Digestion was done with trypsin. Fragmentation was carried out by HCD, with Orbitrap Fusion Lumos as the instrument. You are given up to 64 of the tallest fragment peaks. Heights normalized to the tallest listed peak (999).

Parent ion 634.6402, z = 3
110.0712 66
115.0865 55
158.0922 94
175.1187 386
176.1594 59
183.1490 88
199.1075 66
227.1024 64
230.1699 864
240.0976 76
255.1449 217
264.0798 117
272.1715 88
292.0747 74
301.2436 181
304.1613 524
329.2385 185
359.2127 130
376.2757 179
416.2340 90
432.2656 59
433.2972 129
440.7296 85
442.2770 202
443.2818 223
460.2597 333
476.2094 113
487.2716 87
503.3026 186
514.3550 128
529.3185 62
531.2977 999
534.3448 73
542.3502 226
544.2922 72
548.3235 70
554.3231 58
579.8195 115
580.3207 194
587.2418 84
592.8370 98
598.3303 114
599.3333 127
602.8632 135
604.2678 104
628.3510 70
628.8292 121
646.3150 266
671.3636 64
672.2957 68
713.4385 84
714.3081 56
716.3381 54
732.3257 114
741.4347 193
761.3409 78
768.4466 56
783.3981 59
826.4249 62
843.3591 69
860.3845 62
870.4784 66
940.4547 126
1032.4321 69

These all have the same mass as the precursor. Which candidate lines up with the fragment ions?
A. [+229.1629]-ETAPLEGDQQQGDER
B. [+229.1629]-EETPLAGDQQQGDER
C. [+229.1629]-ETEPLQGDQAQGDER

Answer: A, [+229.1629]-ETAPLEGDQQQGDER. b and y ions with a match: 13 for A, 9 for B and 6 for C.

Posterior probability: 99%
Identified fragments: 175.1187 = y(1) | 304.1613 = y(2) | 476.2094 = y(4) | 604.2678 = y(5) | 732.3257 = y(6) | 860.3845 = y(7) | 1032.4321 = y(9) | 359.2127 = b(1) | 460.2597 = b(2) | 531.2977 = b(3) | 628.3510 = b(4) | 741.4347 = b(5) | 870.4784 = b(6) | 158.0922 = y(1)-NH3 | 587.2418 = y(5)-NH3 | 843.3591 = y(7)-NH3 | 432.2656 = a(2) | 503.3026 = a(3) | 713.4385 = a(5) | 230.1699 = whole tag